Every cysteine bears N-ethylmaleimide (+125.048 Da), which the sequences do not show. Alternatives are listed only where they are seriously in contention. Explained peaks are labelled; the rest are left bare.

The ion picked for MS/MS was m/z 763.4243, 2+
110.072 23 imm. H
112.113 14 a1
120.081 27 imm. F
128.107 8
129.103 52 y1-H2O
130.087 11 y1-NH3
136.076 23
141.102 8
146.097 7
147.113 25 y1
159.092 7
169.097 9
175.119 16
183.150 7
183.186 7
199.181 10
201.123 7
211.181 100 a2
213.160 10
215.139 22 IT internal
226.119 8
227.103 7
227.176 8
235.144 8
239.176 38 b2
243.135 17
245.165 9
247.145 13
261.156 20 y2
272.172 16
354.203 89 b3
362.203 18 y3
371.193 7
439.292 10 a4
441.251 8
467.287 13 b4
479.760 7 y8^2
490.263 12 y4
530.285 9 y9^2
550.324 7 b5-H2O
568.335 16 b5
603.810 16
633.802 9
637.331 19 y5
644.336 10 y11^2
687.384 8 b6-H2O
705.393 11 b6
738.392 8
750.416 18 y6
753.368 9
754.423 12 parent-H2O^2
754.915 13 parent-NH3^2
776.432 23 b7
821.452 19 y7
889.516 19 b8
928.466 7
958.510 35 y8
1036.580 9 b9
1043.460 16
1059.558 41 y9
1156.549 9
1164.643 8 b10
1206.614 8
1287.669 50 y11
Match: [+26.0157]-IVDITHALFQTNK
Confidence: moderate
Measured neutral mass: 1524.834 Da

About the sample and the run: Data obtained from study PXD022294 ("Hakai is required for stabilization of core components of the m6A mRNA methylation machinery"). The sample was sourced from Drosophila melanogaster. Proteolysis was carried out with trypsin. Peptides were fragmented with HCD and the spectra were recorded on Q Exactive Plus.